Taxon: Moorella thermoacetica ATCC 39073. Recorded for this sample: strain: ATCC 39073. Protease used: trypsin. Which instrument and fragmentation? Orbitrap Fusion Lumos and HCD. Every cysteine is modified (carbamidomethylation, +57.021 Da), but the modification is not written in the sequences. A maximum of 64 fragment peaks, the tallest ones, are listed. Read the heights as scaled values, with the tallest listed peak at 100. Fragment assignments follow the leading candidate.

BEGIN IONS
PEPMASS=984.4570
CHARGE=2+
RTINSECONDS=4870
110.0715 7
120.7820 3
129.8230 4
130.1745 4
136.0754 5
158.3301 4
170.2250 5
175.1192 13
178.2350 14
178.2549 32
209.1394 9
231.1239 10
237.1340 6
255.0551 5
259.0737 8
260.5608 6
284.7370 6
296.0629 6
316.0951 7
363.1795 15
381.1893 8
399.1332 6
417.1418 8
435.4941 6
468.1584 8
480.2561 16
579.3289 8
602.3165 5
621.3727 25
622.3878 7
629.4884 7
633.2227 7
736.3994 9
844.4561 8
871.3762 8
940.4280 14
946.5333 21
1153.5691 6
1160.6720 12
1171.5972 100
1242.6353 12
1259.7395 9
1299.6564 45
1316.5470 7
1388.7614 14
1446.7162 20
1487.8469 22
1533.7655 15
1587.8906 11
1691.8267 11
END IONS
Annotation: 175.1192 is y1, 259.0737 is b2-H2O, 316.0951 is b3-H2O, 417.1418 is b4-H2O, 844.4561 is y7, 1171.5972 is y10, 1242.6353 is y11, 1299.6564 is y12, 1446.7162 is y13, 1533.7655 is y14, 1691.8267 is y16
Peptide call: EM(ox)GTSFGAPTELENELAR
Confidence: very strong
Molecular formula: C82H130N22O32S
Intensity explained: 40%
Bond coverage: 8 of 17
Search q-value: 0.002